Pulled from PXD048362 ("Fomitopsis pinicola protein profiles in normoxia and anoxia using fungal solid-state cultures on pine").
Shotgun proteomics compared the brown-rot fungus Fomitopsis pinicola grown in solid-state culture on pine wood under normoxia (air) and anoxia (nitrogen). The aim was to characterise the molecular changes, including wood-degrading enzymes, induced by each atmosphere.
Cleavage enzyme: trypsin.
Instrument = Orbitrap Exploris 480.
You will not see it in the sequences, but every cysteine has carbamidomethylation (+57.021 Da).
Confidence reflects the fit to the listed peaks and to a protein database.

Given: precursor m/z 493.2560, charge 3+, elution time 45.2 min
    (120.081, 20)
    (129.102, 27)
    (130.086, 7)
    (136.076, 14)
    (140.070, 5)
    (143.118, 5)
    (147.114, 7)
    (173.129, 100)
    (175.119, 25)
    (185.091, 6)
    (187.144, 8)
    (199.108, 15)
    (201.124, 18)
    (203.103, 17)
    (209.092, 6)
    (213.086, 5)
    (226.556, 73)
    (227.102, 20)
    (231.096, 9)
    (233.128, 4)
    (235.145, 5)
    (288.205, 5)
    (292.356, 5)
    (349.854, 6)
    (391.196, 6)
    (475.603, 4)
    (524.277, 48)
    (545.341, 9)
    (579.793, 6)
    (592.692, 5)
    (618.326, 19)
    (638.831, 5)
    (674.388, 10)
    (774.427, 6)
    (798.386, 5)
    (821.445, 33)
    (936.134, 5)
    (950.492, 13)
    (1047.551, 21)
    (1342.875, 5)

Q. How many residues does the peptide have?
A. The peptide is 12 residues long.

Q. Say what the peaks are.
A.
175.119  y1
545.341  y4
674.388  y5
821.445  y6
950.492  y7
1047.551  y8
524.277  y8++
201.124  b2
579.793  y9-H2O++
173.129  a2
199.108  internal EP-CO
203.103  internal TE-CO
209.092  internal EP-H2O
213.086  internal TE-H2O
227.102  internal EP
231.096  internal TE
120.081  imm F

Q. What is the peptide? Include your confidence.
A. SLTEPEFEELKR, probability 0.99

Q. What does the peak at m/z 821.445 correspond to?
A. The signal at m/z 821.445 is annotated y6: the last 6 residues (FEELKR), charge 1+.

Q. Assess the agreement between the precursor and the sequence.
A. A theoretical m/z of 493.2560 puts the error at +0.1 ppm.